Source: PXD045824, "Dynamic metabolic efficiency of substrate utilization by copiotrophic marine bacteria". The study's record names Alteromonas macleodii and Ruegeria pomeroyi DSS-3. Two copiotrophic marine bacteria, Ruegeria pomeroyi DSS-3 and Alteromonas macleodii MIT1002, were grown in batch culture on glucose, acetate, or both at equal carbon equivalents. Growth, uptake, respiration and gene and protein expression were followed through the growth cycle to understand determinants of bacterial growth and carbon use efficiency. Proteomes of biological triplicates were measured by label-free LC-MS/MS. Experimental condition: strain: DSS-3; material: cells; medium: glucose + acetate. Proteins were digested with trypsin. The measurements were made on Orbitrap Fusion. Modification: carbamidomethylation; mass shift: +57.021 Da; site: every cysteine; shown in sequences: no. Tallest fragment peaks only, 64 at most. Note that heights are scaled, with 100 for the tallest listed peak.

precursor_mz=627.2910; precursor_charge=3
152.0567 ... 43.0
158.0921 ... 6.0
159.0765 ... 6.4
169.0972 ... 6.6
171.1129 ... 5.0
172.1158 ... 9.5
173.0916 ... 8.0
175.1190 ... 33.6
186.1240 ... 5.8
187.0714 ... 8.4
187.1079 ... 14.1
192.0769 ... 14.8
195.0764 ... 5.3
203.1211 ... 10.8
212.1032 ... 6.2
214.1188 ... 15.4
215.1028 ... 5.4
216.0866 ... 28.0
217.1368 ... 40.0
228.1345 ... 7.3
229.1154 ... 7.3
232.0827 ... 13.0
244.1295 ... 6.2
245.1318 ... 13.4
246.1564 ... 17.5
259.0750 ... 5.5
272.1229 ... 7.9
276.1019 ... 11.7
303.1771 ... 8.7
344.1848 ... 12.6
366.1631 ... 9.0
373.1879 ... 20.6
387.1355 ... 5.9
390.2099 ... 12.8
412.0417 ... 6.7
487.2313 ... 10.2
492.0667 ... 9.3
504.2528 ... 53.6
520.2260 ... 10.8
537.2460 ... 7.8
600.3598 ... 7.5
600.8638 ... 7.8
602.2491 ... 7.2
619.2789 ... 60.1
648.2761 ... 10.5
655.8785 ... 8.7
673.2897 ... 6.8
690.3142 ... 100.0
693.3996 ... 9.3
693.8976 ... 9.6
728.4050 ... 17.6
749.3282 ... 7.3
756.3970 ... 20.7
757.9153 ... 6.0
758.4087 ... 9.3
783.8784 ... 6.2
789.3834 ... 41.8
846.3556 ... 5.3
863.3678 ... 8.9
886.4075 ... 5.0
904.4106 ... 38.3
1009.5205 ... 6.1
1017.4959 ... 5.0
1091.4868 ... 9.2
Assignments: 175.1190: y1, 246.1564: y2, 303.1771: y3, 390.2099: y4, 504.2528: y5, 619.2789: y6, 690.3142: y7, 789.3834: y8, 904.4106: y9, 1017.4959: y10, 245.1318: b2, 373.1879: b3, 520.2260: b4, 648.2761: b5, 749.3282: b6, 863.3678: b7, 1091.4868: b9, 158.0921: y1-NH3, 487.2313: y5-NH3, 602.2491: y6-NH3, 673.2897: y7-NH3, 886.4075: y9-H2O, 846.3556: b7-NH3, 217.1368: a2, 159.0765: int AD-CO, 171.1129: int VA, 187.0714: int AD, 187.1079: int DV-CO, 215.1028: int DV, 228.1345: int NL, 276.1019: int QM[Oxidation]
Best hit: MIQM[Oxidation]QTNLDVADNSGAR
Est. probability: 0.99
Mods: oxidation on M4
Chemical formula: C74H126N24O29S2
Calculated mass: 1878.8564 Da
Bonds covered: 15 of 16
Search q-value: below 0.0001
Observed mass: 1878.851 Da
Residues the ladder does not order: M1-I2